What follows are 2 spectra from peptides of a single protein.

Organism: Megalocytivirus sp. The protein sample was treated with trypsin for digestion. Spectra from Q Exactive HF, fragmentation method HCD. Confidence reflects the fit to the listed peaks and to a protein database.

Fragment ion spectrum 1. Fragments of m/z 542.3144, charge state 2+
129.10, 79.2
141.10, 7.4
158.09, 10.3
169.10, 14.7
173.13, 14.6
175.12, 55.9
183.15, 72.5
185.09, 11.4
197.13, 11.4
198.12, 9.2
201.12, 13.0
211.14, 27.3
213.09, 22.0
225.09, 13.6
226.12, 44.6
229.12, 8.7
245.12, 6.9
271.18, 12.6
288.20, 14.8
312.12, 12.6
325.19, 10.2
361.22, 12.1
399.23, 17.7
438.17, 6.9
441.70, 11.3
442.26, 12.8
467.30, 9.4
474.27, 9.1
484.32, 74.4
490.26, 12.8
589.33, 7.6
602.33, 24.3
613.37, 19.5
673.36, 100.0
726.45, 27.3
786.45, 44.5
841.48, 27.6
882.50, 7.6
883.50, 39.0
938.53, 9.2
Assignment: LSPLAQE[Carbamidomethyl]LR - 90%
Matched peaks: 158.09 y1-NH3 | 173.13 a2 | 175.12 y1 | 201.12 b2 | 271.18 y2-NH3 | 288.20 y2 | 474.27 y3 | 602.33 y4 | 673.36 y5 | 786.45 y6 | 883.50 y7

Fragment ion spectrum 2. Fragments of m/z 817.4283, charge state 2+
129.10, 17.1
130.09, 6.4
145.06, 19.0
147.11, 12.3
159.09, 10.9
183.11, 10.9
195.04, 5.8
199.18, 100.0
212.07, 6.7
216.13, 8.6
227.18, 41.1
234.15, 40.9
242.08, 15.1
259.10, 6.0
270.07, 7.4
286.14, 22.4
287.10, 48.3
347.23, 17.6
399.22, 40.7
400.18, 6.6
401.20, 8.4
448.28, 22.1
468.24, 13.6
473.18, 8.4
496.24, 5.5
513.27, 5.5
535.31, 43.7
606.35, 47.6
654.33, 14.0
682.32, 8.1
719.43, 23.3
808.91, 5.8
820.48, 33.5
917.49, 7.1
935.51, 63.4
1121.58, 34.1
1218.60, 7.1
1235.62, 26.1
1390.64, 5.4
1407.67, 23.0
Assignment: LLD[Carbamidomethyl]NWDTLASTLSK - 90%
Matched peaks: 129.10 y1-H2O | 130.09 y1-NH3 | 147.11 y1 | 159.09 imm W | 199.18 a2 | 216.13 y2-H2O | 227.18 b2 | 234.15 y2 | 259.10 int D[Carbamidomethyl]N-CO | 286.14 int LD[Carbamidomethyl] | 287.10 int D[Carbamidomethyl]N | 347.23 y3 | 399.22 b3 | 400.18 int LD[Carbamidomethyl]N | 401.20 int DTLA | 448.28 y4 | 473.18 int D[Carbamidomethyl]NW | 496.24 b4-NH3 | 513.27 b4 | 535.31 y5 | 606.35 y6 | 682.32 b5-NH3 | 719.43 y7 | 808.91 precursor-NH3(2+) | 820.48 y8 | 917.49 y9-H2O | 935.51 y9 | 1121.58 y10 | 1218.60 y11-NH3 | 1235.62 y11 | 1390.64 y12-NH3 | 1407.67 y12

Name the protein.
Apolipoprotein A-I (APOA1, P15497, Bos taurus).

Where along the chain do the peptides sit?
LLDNWDTLASTLSK (69-82), LSPLAQELR (164-172).

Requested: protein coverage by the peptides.
Sequence coverage: 23/265 residues, 9%.